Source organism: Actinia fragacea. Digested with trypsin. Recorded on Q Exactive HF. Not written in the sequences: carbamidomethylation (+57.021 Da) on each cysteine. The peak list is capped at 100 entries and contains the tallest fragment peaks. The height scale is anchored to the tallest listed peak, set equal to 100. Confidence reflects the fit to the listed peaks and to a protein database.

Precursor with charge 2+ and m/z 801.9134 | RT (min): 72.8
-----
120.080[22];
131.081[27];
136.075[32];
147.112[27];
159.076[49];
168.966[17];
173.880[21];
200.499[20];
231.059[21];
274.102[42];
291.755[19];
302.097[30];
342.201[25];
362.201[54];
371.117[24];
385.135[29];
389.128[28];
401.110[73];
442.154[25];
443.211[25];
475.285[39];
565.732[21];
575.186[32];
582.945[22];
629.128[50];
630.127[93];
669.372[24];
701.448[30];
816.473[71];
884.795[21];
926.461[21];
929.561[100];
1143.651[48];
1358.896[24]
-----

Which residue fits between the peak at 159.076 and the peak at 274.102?
The gap is 115.026, which matches aspartate (D), residue mass 115.027.

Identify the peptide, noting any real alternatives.
- SADDADVIDIIINTK - firm

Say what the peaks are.
147.112 -> y1, 362.201 -> y3, 475.285 -> y4, 701.448 -> y6, 816.473 -> y7, 929.561 -> y8, 1143.651 -> y10, 159.076 -> b2, 274.102 -> b3, 389.128 -> b4, 575.186 -> b6, 371.117 -> b4-18, 442.154 -> b5-18, 131.081 -> a2, 231.059 -> internal DD, 302.097 -> internal ADD, 342.201 -> internal IDI, 443.211 -> internal DVID